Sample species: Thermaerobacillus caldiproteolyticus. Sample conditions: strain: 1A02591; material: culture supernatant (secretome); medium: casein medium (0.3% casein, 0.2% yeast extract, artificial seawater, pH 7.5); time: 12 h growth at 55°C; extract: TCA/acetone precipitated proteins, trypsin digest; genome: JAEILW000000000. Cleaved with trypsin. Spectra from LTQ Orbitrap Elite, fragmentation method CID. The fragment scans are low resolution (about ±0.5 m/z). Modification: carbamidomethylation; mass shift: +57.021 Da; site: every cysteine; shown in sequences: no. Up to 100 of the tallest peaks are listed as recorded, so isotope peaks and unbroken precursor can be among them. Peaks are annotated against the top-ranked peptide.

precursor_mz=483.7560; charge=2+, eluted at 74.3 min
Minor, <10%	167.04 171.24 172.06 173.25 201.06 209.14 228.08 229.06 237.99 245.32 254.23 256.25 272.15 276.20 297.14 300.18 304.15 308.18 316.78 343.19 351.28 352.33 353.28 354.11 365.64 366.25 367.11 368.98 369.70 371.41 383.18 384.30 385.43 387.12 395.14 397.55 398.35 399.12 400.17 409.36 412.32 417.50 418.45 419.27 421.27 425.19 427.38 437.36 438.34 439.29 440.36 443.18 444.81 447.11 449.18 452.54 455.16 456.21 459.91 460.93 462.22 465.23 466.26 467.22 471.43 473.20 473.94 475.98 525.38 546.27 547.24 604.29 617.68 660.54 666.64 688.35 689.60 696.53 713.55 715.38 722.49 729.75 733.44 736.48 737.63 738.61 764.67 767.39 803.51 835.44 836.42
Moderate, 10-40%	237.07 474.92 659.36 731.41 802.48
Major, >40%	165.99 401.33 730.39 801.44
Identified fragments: 165.99 (y1), 308.18 (y3), 421.27 (y4), 254.23 (b2), 546.27 (b4), 659.36 (b5), 730.39 (b6), 365.64 (b6 2+), 801.44 (b7), 401.33 (b7 2+), 366.25 (b3-NH3), 237.07 (y2 or b2-NH3), 474.92 (precursor-H2O 2+), 547.24 (b4 M+1), 660.54 (b5 M+1), 731.41 (b6 M+1), 802.48 (b7 M+1)
ID: RPEYIAAF - 0.99
PTMs: none | Chemical formula: C46H67N11O12 | Calculated mass: 965.4971 Da | Precursor mass error: +0.4 ppm | Bond coverage: 5 of 7 | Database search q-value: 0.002 | Protein: Superoxide dismutase (HNR31_000242, A0A7W0BXE2)